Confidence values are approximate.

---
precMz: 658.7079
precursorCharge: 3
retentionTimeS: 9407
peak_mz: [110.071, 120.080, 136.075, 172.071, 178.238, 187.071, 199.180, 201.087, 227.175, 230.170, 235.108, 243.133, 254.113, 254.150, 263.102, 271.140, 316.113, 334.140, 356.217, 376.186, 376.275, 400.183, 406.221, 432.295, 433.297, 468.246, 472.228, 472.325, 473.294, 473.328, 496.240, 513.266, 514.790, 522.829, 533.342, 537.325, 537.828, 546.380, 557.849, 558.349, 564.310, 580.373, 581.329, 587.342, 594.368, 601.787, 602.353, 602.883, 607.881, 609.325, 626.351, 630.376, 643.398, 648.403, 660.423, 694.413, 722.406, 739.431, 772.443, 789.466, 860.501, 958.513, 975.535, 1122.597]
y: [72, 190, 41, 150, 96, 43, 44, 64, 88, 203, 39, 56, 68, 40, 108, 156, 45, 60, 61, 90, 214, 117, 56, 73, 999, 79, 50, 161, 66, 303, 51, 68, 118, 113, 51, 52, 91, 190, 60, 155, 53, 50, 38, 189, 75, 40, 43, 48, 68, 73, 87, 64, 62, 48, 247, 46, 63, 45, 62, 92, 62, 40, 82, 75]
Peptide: NGVEILLLFDAENLGK(tmt)
Reliability: 0.99
Mods: a TMT 6/10/11-plex tag on K16
Chemical formula: C87[13C]4H149N20[15N]O27
Theoretical neutral mass: 1973.1036 Da
Precursor mass error: -0.9 ppm
Explained intensity: 62%
Cleavages seen: 14 of 15
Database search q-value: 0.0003
Species: Felis catus
Precursor neutral mass: 1973.102 Da
Ion assignments: Imm-F = 120.080, b2 = 172.071, int DA = 187.071, int IL-CO = 199.180, int AE = 201.087, int IL = 227.175, whole tag = 230.170, int FD-CO = 235.108, int EI = 243.133, b3-NH3 = 254.113, int FD = 263.102, b3 = 271.140, int DAE = 316.113, int FDA = 334.140, int EIL = 356.217, int LFD = 376.186, y1 = 376.275, b4 = 400.183, y2 = 433.297, b5-NH3 = 496.240, b5 = 513.266, y3 = 546.380, b6-NH3 = 609.325, b6 = 626.351, y4-NH3 = 643.398, y4 = 660.423, b7-NH3 = 722.406, b7 = 739.431, y5-NH3 = 772.443, y5 = 789.466, y6 = 860.501, y7 = 975.535, y8 = 1122.597

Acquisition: Organism of origin: Felis catus. Experimental condition: material: kidney medulla. Protein cleavage by trypsin. The experiment used Orbitrap Fusion Lumos as its mass spectrometer.